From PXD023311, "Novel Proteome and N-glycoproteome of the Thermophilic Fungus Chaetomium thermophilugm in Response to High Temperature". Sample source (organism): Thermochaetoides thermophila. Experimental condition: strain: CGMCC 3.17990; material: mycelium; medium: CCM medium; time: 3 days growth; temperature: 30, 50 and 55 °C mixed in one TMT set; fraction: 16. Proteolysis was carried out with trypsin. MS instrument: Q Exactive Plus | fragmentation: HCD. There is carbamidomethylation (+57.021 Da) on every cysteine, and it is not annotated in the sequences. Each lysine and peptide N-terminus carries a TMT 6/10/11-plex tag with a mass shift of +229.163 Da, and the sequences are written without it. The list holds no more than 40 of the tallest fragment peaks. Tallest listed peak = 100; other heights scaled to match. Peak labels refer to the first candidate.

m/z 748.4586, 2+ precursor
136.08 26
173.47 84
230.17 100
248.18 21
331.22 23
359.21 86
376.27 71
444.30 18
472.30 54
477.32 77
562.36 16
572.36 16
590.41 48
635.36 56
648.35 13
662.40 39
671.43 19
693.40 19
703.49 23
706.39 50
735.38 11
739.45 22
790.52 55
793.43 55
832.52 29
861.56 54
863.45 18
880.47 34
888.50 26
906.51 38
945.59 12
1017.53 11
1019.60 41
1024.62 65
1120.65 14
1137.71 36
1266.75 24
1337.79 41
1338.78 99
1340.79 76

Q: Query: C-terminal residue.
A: Lysine (K).

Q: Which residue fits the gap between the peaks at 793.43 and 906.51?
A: Here the gap is 113.08, a match for leucine or isoleucine (L/I) with its residue mass of 113.08.

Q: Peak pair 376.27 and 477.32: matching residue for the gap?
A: Between the peaks lies a gap of 101.05, matching threonine (T), for which the residue mass is 101.05.

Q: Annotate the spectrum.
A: 136.08 [Imm-Y], 230.17 [cleaved tag], 331.22 [a1], 359.21 [b1], 376.27 [y1], 444.30 [a2], 472.30 [b2], 477.32 [y2], 590.41 [y3], 635.36 [b3], 703.49 [y4], 706.39 [b4], 739.45 [p-H2O++], 790.52 [y5], 793.43 [b5], 861.56 [y6], 888.50 [b6-H2O], 906.51 [b6], 1019.60 [b7], 1024.62 [y7], 1120.65 [b8], 1137.71 [y8]

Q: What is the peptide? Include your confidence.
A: EIYASILTK
Conf.: 99%

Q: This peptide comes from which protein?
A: Pre-mRNA-processing factor 39 (CTHT_0054140, G0SBM8, Chaetomium thermophilum), residues 368 to 376.